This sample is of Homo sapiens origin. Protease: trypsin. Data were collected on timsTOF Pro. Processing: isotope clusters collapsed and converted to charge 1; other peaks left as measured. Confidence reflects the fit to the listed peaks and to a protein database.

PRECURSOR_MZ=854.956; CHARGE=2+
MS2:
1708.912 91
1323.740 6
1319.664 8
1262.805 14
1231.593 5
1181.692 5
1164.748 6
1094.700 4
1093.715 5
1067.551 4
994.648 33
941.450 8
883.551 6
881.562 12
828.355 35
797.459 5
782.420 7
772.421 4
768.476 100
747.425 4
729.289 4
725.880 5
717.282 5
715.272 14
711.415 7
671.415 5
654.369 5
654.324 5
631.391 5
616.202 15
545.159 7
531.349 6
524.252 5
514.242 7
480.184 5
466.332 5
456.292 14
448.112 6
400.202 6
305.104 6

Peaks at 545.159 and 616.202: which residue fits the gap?
It works out to 71.043, which fits alanine (A) (residue mass 71.037).

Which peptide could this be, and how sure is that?
DGDC(+57.02)PAVLIPSKPLAR
Probability correct: 99%

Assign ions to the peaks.
448.112 is b4, 456.292 is y4, 545.159 is b5, 616.202 is b6, 631.391 is y12 2+, 671.415 is y6, 711.415 is y13 2+, 715.272 is b7, 768.476 is y7, 828.355 is b8, 881.562 is y8, 941.450 is b9, 994.648 is y9, 1093.715 is y10, 1164.748 is y11, 1708.912 is prec

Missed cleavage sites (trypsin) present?
Count: 0.

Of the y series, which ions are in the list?
y4, y6, y7, y8, y9, y10, y11, y12 and y13.